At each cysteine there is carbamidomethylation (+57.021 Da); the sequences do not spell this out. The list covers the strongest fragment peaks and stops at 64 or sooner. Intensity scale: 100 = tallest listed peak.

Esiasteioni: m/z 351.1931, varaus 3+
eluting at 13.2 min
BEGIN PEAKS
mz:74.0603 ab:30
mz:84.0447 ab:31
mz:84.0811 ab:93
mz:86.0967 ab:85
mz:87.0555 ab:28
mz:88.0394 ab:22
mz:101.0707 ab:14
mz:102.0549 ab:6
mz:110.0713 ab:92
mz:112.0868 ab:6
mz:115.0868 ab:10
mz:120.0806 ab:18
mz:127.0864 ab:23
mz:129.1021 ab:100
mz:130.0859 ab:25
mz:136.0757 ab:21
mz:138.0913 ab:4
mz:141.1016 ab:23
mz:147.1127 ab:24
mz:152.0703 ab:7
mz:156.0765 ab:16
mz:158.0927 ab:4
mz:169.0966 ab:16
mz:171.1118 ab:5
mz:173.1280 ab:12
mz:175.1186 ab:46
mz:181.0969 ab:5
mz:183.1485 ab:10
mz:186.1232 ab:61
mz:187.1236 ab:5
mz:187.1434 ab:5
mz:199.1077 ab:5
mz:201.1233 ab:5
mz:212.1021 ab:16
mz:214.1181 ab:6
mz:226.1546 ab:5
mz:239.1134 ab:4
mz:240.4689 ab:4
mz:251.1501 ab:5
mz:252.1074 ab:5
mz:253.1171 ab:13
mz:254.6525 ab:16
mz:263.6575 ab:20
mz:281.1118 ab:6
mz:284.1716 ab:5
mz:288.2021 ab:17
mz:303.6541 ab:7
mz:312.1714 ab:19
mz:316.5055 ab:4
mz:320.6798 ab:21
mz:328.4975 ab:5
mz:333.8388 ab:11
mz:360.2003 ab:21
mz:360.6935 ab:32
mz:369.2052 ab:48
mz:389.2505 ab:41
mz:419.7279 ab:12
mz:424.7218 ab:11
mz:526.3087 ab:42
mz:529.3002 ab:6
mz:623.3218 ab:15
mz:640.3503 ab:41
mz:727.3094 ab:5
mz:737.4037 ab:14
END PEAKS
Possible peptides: {"NVTPNHTIR": "99%"}
Chemical formula: C44H74N16O14; Precursor error: +0.4 ppm; Matched intensity: 57%; Residues the ladder does not order: N1-V2
Peak annotations:
110.0713	imm(H)
86.0967	imm(L/I)
186.1232	a2
369.2052	y6²⁺
175.1186	y1
526.3087	y4
389.2505	y3
640.3503	y5
360.6935	y6-NH3²⁺
74.0603	imm(T)
87.0555	a1
320.6798	y5²⁺
360.2003	y6-H2O²⁺
263.6575	y4²⁺
288.2021	y2
254.6525	y4-H2O²⁺
212.1021	internal-PN
623.3218	y5-NH3
737.4037	y6
419.7279	y7²⁺
173.1280	internal-VT-CO
112.0868	imm(R-NH3)
214.1181	b2
181.0969	internal-TP-H2O
201.1233	internal-VT
199.1077	internal-TP
171.1118	internal-TP-CO
252.1074	internal-NH
158.0927	y1-NH3
239.1134	internal-HT

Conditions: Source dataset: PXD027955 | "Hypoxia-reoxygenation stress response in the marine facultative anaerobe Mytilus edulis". Sample species: Mytilus edulis. Experimental condition: material: digestive gland mitochondria; extract: phosphoprotein enrichment; treatment: hypoxia-reoxygenation (10 min anoxia, 15 min reoxygenation). Peptides were generated by digestion with trypsin. Data acquired on Q Exactive.